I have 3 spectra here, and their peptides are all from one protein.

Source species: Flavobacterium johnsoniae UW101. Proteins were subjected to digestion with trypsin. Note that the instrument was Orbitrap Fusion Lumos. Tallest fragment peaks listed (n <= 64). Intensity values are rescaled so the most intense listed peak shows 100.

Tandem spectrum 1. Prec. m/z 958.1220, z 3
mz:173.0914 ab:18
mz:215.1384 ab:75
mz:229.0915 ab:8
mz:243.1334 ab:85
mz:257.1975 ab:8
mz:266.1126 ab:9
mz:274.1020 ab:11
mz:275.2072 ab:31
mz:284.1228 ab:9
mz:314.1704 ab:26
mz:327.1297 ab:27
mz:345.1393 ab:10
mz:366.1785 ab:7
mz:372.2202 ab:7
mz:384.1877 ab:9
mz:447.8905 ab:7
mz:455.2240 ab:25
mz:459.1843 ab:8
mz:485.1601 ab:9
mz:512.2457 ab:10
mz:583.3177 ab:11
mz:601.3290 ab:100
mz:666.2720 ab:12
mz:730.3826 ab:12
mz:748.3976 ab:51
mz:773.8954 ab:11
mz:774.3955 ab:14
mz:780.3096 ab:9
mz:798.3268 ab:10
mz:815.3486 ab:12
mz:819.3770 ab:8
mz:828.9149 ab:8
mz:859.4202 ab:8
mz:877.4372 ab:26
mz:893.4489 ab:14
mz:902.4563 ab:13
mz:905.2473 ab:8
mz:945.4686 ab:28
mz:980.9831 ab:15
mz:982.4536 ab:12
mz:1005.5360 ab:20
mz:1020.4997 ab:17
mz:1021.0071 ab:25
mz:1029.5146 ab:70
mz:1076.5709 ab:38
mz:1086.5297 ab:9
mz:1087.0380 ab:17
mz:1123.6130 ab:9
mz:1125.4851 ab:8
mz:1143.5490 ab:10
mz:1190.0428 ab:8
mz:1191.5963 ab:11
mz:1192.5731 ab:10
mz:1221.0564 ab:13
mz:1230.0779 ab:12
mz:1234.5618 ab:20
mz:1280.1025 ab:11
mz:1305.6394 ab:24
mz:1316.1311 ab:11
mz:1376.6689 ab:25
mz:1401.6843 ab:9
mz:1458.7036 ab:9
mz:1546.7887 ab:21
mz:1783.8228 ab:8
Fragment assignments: 173.0914 -> internal AT, 215.1384 -> a(2), 229.0915 -> internal NN, 243.1334 -> b(2), 257.1975 -> y(2)-H2O, 274.1020 -> internal TGD, 275.2072 -> y(2), 314.1704 -> b(3), 327.1297 -> internal PGGD, 345.1393 -> internal ATGD, 372.2202 -> y(3)-H2O, 384.1877 -> internal PASQ, 455.2240 -> internal PGGDK, 512.2457 -> internal PASQQ, 583.3177 -> y(6)-H2O, 601.3290 -> y(6), 730.3826 -> y(7)-H2O, 748.3976 -> y(7), 773.8954 -> y(15)(2+), 774.3955 -> y(15)(2+) M+1, 798.3268 -> b(8)-NH3, 815.3486 -> b(8), 828.9149 -> y(16)-H2O(2+), 877.4372 -> y(8), 945.4686 -> y(18)(2+), 980.9831 -> y(19)(2+), 1005.5360 -> y(9), 1020.4997 -> y(20)-H2O(2+), 1021.0071 -> y(20)-NH3(2+), 1029.5146 -> y(20)(2+), 1076.5709 -> y(10), 1086.5297 -> y(21)(2+), 1087.0380 -> y(21)(2+) M+1, 1143.5490 -> y(22)(2+), 1191.5963 -> y(11), 1221.0564 -> y(24)-NH3(2+), 1280.1025 -> y(25)(2+), 1305.6394 -> y(12), 1376.6689 -> y(13), 1546.7887 -> y(15)
Proposed peptide: LEATGDNNPASQQGLANDAKEFPGGDKK [99%]

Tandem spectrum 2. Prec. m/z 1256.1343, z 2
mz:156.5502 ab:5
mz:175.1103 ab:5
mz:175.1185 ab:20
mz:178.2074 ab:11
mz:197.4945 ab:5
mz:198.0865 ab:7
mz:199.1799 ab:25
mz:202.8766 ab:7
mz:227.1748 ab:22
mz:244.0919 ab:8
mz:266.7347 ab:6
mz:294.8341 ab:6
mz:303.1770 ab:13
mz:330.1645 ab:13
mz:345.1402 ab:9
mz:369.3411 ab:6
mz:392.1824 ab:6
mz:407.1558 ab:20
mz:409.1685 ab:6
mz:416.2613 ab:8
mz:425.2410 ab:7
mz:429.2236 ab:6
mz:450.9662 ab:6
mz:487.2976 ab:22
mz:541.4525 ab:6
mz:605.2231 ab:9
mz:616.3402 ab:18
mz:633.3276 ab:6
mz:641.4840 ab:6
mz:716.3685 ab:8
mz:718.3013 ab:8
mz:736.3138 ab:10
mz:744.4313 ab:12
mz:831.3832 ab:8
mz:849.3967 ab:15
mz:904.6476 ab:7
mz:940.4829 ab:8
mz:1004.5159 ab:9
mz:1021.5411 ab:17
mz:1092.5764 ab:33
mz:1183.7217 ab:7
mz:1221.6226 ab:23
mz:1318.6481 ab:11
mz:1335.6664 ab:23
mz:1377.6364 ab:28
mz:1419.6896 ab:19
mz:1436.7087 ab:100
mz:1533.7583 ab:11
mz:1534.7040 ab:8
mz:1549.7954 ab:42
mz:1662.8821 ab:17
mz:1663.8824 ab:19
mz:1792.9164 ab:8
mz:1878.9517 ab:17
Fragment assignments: 175.1185 -> y(1), 199.1799 -> a(2), 227.1748 -> b(2), 244.0919 -> internal DQ, 303.1770 -> y(2), 330.1645 -> internal SEL, 345.1402 -> internal QSE, 392.1824 -> internal IYD, 407.1558 -> internal YDQ, 416.2613 -> y(3), 487.2976 -> y(4), 616.3402 -> y(5), 633.3276 -> b(5), 744.4313 -> y(6), 831.3832 -> b(7)-H2O, 849.3967 -> b(7), 1004.5159 -> y(8)-NH3, 1021.5411 -> y(8), 1092.5764 -> y(9), 1221.6226 -> y(10), 1318.6481 -> y(11)-NH3, 1335.6664 -> y(11), 1419.6896 -> b(12), 1436.7087 -> y(12), 1549.7954 -> y(13), 1662.8821 -> y(14), 1663.8824 -> y(14) M+1, 1878.9517 -> y(16)
Proposed peptide: LIYDQSELITNEANYKEAIQR [99%]

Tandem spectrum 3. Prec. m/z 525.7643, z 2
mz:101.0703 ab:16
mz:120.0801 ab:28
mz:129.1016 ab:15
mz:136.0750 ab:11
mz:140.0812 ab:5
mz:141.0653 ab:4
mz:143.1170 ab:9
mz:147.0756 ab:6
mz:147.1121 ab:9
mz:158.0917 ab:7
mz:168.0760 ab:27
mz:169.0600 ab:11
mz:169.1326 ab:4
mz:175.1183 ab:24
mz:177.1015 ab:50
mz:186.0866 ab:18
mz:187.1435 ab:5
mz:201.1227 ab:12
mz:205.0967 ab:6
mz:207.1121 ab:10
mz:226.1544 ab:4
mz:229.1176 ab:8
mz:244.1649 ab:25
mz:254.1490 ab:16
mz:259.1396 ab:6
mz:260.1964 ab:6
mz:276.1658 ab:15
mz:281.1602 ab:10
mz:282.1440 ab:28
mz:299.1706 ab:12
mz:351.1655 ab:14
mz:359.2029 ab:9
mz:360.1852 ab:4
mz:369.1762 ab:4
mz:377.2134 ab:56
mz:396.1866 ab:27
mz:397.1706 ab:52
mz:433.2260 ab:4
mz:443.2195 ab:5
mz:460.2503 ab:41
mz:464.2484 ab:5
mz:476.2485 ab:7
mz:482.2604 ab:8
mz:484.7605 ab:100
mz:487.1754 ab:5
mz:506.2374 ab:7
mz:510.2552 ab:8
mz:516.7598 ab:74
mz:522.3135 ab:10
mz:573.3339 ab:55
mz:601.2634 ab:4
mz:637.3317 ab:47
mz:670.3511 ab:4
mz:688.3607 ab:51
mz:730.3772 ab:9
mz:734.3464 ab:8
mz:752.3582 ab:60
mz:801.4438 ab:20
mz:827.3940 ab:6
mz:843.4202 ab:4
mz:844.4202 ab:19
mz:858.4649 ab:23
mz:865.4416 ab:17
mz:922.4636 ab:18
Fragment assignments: 101.0703 -> a(1), 158.0917 -> a(2), 168.0760 -> b(2)-H2O, 169.0600 -> b(2)-NH3, 175.1183 -> y(1), 186.0866 -> b(2), 201.1227 -> internal LD-CO, 229.1176 -> internal LD, 259.1396 -> y(2)-NH3, 276.1658 -> y(2), 281.1602 -> b(3)-H2O, 282.1440 -> b(3)-NH3, 299.1706 -> b(3), 359.2029 -> y(3)-H2O, 360.1852 -> y(3)-NH3, 377.2134 -> y(3), 396.1866 -> b(4)-H2O, 397.1706 -> b(4)-NH3, 433.2260 -> y(7)(2+), 460.2503 -> y(4)-CH4SO, 506.2374 -> y(4)-H2O, 510.2552 -> b(5)-NH3, 516.7598 -> prec-H2O(2+), 573.3339 -> y(5)-CH4SO, 637.3317 -> y(5), 688.3607 -> y(6)-CH4SO, 734.3464 -> y(6)-H2O, 752.3582 -> y(6), 801.4438 -> y(7)-CH4SO, 858.4649 -> y(8)-CH4SO, 865.4416 -> y(7), 922.4636 -> y(8)
Proposed peptide: QGLDLM(ox)TTR [99%]

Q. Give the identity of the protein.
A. RagB/SusD domain protein (Fjoh_2712, A5FGD1).

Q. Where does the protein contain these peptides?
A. LEATGDNNPASQQGLANDAKEFPGGDKK (303-330), LIYDQSELITNEANYKEAIQR (470-490), QGLDLMTTR (491-499).

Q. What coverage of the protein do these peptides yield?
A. Coverage: 58 of 504 residues, 12%.